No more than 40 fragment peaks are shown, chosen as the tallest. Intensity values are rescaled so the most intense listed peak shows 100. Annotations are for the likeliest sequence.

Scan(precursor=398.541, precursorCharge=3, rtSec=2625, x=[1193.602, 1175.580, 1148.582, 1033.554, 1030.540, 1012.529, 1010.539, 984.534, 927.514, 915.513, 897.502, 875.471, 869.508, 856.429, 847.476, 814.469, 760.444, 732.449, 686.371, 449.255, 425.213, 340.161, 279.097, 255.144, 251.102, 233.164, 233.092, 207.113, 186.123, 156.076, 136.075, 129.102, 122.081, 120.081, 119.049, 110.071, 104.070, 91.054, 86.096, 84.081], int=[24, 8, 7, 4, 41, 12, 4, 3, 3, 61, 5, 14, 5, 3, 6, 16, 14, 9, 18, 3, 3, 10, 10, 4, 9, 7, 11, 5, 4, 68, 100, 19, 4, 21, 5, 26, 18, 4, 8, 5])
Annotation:
y1+	156.076
y2+	255.144
y6+	686.371
y7+	814.469
y8+	915.513
y9+	1030.540
b2+	279.097
y8-H2O+	897.502
y8-H2O++	449.255
y9-H2O+	1012.529
a2+	251.102
parent+	1193.602
internal KG	186.123
imm K-NH3	84.081
imm H	110.071
imm F	120.081
imm Y	136.075
Best candidate: YDTKGRFAVH (99%)
Modified residues: none | Molecular formula: C54H80N16O15 | Theoretical neutral mass: 1192.5989 Da | Share of listed intensity explained: 71% | Bond coverage: 6 of 9 | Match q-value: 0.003 | Measured neutral mass: 1192.601 Da | Order taken from the database: G5-A8

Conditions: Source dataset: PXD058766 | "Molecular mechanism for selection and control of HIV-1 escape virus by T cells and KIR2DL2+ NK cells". The study's record names Homo sapiens and Human immunodeficiency virus 1. Sample details: strain: CD4.221-C*12:02; material: B lymphoblastoid cells; treatment: HIV-1 NL4-3 infection; genotype: virus wild type; time: 3 days post infection; extract: HLA class I peptides (W6/32 immunoprecipitation); fraction: odd fraction pool. Protease digestion: not performed. The mass spectrometer was Q Exactive HF.